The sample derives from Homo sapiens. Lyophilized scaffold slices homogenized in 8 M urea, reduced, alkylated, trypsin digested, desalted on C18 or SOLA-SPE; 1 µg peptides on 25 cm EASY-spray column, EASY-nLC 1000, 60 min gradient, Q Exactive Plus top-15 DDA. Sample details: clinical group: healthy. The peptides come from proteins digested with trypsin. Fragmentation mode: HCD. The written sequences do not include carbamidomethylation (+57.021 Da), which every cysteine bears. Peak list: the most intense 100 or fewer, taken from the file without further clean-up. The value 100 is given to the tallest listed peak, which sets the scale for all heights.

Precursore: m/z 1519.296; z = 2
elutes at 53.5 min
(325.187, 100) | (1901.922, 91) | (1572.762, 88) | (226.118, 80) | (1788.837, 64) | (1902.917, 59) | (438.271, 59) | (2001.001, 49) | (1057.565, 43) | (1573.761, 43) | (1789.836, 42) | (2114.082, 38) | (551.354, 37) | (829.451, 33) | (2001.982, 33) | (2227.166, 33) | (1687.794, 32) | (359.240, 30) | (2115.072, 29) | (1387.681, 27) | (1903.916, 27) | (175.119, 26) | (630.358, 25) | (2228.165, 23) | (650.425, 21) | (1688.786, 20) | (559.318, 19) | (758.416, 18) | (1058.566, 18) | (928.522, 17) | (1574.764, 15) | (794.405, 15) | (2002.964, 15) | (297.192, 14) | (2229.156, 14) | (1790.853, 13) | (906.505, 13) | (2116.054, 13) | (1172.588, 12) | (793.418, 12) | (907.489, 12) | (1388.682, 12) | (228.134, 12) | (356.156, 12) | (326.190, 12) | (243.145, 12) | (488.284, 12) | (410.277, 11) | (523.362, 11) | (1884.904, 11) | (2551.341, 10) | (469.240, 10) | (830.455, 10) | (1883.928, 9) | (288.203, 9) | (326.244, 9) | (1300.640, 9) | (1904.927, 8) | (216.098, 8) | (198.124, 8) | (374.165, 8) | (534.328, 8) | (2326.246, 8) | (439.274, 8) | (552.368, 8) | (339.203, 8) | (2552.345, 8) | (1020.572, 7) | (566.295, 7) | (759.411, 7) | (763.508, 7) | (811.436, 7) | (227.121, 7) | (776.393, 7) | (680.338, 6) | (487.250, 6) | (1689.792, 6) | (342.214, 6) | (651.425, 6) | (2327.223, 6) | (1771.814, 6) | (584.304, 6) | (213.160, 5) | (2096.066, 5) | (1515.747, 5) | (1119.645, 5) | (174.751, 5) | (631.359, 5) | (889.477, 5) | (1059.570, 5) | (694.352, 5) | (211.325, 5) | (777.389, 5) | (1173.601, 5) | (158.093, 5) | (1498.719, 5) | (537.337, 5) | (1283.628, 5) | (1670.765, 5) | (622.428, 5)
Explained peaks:
  175.119 y1 +R
  288.203 y2 +L
  359.240 y3 +A
  488.284 y4 +E
  559.318 y5 +A
  630.358 y6 +A
  758.416 y7 +Q
  829.451 y8 +A
  928.522 y9 +V
  1057.565 y10 +E
  1172.588 y11 +D
  1300.640 y12 +Q
  1387.681 y13 +S
  1515.747 y14 +Q
  1572.762 y15 +G
  1687.794 y16 +D
  1788.837 y17 +T
  1901.922 y18 +L
  2001.001 y19 +V
  2114.082 y20 +L
  2227.166 y21 +L
  2326.246 y22 +V
  2551.341 y24 +PQ
  228.134 b2 +IN
  487.250 b5 +TGT
  584.304 b6 +P
  811.436 b8 +QV
  158.093 y1-17
  342.214 y3-17
  1283.628 y12-17
  1498.719 y14-17
  1670.765 y16-17
  1771.814 y17-17
  1884.904 y18-17
  2096.066 y20-18
  469.240 b5-18
  566.295 b6-18
  694.352 b7-18
  793.418 b8-18
  794.405 b8-17
  906.505 b9-18
  907.489 b9-17
  1020.572 b10-17
  1119.645 b11-17
  198.124 internal-PQ-28
  213.160 internal-VL
  216.098 internal-NT
  226.118 internal-PQ
  325.187 internal-PQV
  326.244 internal-VLL
  374.165 internal-NTGT
  438.271 internal-PQVL
  551.354 internal-PQVLL
  650.425 internal-PQVLLV
  227.121 internal-PQ+i
  326.190 internal-PQV+i
  439.274 internal-PQVL+i
  631.359 y6+i
  651.425 internal-PQVLLV+i
  830.455 y8+i
  1058.566 y10+i
  1059.570 y10+2i
  1173.601 y11+i
  1388.682 y13+i
  1573.761 y15+i
  1574.764 y15+2i
  1688.786 y16+i
  1689.792 y16+2i
  1789.836 y17+i
  1790.853 y17+2i
  1902.917 y18+i
  1903.916 y18+2i
  1904.927 y18+3i
  2115.072 y20+i
  2228.165 y21+i
  2229.156 y21+2i
  2552.345 y24+i
Proposed sequence: INTGTPQVLLVLTDGQSQDEVAQAAEALR [secure, 99%]
Modified residues: none; Monoisotopic mass: 3036.5728 Da; Share of listed intensity explained: 88%; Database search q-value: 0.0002; Protein: Collagen alpha-6(VI) chain (COL6A6, A6NMZ7); Location: 1098-1126; Species: Homo sapiens; Observed mass: 3036.577 Da